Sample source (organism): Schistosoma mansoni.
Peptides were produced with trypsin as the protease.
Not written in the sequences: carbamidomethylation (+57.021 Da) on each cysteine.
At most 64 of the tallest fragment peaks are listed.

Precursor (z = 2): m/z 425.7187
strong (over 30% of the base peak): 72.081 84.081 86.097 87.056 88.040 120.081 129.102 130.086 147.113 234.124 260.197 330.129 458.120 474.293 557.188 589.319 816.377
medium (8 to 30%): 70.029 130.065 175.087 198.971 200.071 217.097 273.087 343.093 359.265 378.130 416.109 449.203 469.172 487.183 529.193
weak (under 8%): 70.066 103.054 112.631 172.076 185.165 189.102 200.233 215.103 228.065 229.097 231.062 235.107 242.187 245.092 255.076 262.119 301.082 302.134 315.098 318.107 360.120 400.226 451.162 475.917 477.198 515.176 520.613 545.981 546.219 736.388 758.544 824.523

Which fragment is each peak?
147.113 is y1; 260.197 is y2; 359.265 is y3; 474.293 is y4; 589.319 is y5; 736.388 is y6; 262.119 is b2; 129.102 is y1-H2O; 130.086 is y1-NH3; 242.187 is y2-H2O; 245.092 is b2-NH3; 360.120 is b3-NH3; 87.056 is a1; 234.124 is a2; 215.103 is int(DV); 231.062 is int(DD); 330.129 is int(DDV); 378.130 is int(FDD); 477.198 is int(FDDV); 72.081 is immonium V; 84.081 is immonium K-NH3; 86.097 is immonium L/I; 88.040 is immonium D; 120.081 is immonium F

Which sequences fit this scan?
{"NFDDVIK": "secure, 99%"}

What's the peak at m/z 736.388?
m/z 736.388 represents y6, namely the last 6 residues (FDDVIK), charge 1+.

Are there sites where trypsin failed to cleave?
No.

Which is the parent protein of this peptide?
Protein disulfide-isomerase (G4LYC3), residues 32 to 38; it is shared, with other genes numbering 1.

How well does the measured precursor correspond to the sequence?
The mass error is -0.5 ppm, as the calculated m/z is 425.7189.